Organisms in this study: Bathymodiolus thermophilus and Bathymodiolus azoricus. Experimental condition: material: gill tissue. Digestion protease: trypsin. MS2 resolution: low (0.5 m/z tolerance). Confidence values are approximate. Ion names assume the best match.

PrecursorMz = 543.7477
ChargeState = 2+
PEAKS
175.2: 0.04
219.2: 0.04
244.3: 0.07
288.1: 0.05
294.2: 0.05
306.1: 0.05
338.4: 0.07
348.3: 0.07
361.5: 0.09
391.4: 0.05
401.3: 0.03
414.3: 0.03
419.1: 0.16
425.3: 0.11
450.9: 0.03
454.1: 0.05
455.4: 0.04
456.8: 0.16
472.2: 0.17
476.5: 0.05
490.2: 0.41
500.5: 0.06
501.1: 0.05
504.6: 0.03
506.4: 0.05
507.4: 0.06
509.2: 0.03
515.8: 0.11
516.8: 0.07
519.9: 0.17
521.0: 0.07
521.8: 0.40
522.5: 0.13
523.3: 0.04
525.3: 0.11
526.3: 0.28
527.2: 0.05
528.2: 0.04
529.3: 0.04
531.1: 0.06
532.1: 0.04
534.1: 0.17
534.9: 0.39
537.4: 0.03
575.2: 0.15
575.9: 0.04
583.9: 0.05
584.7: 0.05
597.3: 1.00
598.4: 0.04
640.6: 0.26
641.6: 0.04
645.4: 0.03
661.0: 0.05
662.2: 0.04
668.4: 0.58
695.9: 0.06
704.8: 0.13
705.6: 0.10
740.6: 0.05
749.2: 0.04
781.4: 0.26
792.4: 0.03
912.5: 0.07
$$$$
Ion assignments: 338.4 [y2], 425.3 [y3], 597.3 [y5], 668.4 [y6], 781.4 [y7], 456.8 [y8 2+], 306.1 [b3], 419.1 [b4], 490.2 [b5], 523.3 [y4-NH3], 288.1 [b3-H2O], 401.3 [b4-H2O], 472.2 [b5-H2O], 529.3 [b6-H2O], 534.9 [parent-H2O 2+], 598.4 [y5 M+1]
Suggested sequence: SSMLAGDSYR
Conf.: very strong, 99%
Modifications: none | Explained intensity: 48% | Backbone bonds with an ion: 6 of 9 | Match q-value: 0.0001